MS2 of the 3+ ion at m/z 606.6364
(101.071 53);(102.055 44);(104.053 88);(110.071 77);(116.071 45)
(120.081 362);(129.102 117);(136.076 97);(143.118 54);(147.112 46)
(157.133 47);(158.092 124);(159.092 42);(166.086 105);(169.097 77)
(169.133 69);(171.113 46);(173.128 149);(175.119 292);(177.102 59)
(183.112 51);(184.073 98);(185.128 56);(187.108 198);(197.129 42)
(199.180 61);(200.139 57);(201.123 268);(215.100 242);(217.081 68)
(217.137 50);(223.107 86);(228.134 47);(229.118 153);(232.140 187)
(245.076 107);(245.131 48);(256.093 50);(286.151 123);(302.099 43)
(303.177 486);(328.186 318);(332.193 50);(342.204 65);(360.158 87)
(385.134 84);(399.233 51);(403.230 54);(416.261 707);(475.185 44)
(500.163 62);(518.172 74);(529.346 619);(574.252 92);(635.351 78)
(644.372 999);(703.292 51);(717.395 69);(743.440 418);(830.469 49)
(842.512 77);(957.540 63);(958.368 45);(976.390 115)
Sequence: VDLMDEGTDVVDILAGR
P(correct): 0.99
Mods: none | Matched intensity: 72% | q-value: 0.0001 | Protein match: Vacuolar protein sorting-associated protein 1 (NCU04100, Q7S7H9) | Neutral mass: 1816.887 Da
Annotation: {"644.372": "y6", "416.261": "y4", "529.346": "y5", "303.177": "y3", "743.440": "y7", "328.186": "b3", "175.119": "y1", "201.123": "DL-CO internal", "215.100": "b2", "187.108": "a2", "232.140": "y2", "229.118": "DL internal", "158.092": "y1-NH3", "286.151": "y3-NH3", "976.390": "b9", "245.076": "DE internal", "574.252": "b5", "104.053": "imm M", "360.158": "DLM internal", "842.512": "y8", "217.081": "TD internal", "342.204": "DIL internal", "957.540": "y9", "185.128": "LA internal", "399.233": "y4-NH3", "703.292": "b6", "217.137": "LM-CO internal", "245.131": "LM internal", "157.133": "LA-CO internal", "102.055": "imm E", "475.185": "DLMD internal", "302.099": "DEG internal"}

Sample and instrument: Sample source (organism): Neurospora crassa. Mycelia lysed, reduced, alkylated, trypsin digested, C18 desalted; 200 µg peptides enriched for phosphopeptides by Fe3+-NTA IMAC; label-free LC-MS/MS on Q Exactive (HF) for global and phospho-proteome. Sample conditions: strain: FGSC 2489; genotype: wild type; medium: Vogel's salts, pre-grown on 2% sucrose; treatment: glucomannodextrins; dose: 2 mM; time: 2 minute. The protease used was trypsin.